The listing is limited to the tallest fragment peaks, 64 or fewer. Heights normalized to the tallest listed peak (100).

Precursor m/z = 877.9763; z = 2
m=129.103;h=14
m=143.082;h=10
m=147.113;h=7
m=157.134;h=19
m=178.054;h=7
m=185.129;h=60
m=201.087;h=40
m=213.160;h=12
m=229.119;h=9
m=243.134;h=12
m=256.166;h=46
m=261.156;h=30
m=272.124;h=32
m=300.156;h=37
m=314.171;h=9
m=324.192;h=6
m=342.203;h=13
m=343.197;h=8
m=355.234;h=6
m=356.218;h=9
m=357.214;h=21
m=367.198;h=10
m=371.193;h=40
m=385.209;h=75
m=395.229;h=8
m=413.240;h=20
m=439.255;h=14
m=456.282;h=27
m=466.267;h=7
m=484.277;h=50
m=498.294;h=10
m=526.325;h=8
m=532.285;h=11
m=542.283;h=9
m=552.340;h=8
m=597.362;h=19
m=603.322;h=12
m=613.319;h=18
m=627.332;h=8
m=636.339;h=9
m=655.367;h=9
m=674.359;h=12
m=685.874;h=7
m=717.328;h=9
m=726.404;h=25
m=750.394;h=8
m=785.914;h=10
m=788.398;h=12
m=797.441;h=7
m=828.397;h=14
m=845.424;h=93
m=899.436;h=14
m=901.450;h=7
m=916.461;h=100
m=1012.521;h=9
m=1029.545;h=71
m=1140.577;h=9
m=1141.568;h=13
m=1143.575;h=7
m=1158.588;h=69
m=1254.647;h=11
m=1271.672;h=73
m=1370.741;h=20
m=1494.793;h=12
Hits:
1. LAAEVLELAGNAARDNK (high)
Calculated mass: 1753.9323 Da
Mass error: +3.3 ppm
Explained intensity: 90%
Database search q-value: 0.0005
Neutral mass: 1753.938 Da
Interpreted peaks: y1 147.11, y2 261.16, y4 532.29, y5 603.32, y6 674.36, y7 788.40, y8 845.42, y9 916.46, y10 1029.55, y11 1158.59, y12 1271.67, y12++ 636.34, y13 1370.74, y13++ 685.87, y14++ 750.39, y15++ 785.91, b2 185.13, b3 256.17, b4 385.21, b5 484.28, b6 597.36, b7 726.40, b15 1494.79, y1-H2O 129.10, y8-NH3 828.40, y9-NH3 899.44, y10-NH3 1012.52, y11-H2O 1140.58, y11-NH3 1141.57, y12-NH3 1254.65, y12-H2O++ 627.33, b4-H2O 367.20, b5-H2O 466.27, a2 157.13, a4 357.21, a5 456.28, internal-AA 143.08, internal-AE 201.09, internal-VL 213.16, internal-EV 229.12, internal-LE 243.13, internal-AAE 272.12, internal-AEV 300.16, internal-ELA 314.17, internal-EVL-H2O 324.19, internal-EVL 342.20, internal-LEL 356.22, internal-AAEV 371.19, internal-AEVL 413.24

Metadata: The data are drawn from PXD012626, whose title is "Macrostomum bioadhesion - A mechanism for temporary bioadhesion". Species of origin: Macrostomum lignano. Sample details: strain: DV1; material: tail tissue; extract: deglycosylated. The peptides result from digestion with Lys-N. Instrument: Q Exactive; fragmentation: HCD.